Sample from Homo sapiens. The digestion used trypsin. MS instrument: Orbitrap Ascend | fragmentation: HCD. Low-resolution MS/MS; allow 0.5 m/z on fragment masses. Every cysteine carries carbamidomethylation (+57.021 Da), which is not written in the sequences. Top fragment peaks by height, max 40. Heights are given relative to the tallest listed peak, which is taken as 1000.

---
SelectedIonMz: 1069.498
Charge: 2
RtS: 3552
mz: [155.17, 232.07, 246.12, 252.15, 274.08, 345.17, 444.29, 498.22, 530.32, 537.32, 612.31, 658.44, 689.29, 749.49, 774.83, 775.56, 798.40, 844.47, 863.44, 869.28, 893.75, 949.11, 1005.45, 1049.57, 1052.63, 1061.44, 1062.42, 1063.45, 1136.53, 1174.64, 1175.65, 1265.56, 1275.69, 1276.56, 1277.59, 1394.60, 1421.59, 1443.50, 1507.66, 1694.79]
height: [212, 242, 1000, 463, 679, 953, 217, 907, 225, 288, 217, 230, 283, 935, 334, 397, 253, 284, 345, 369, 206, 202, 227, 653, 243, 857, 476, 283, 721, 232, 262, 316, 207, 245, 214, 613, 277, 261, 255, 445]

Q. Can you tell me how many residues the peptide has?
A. 20 residues long.

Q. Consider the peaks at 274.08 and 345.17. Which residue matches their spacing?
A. Spacing 71.09 -> alanine (A), residue mass 71.04.

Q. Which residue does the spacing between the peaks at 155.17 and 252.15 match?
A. Measured gap 96.98 versus residue mass 97.05: a match to proline (P).

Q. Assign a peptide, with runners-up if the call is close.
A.
1. CIAVGESDGSIWNPDGIDPK[Label:13C(6)15N(2)] - high, 99%

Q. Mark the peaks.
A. 155.17 = y1, 246.12 = a2, 252.15 = y2, 274.08 = b2, 345.17 = b3, 444.29 = b4, 537.32 = y5, 612.31 = b6-H2O, 689.29 = a7, 749.49 = y7, 863.44 = y8, 1049.57 = y9, 1061.44 = precursor-NH3(2+), 1275.69 = b12, 1421.59 = y13, 1694.79 = y16

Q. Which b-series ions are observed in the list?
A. b2, b3, b4 and b12.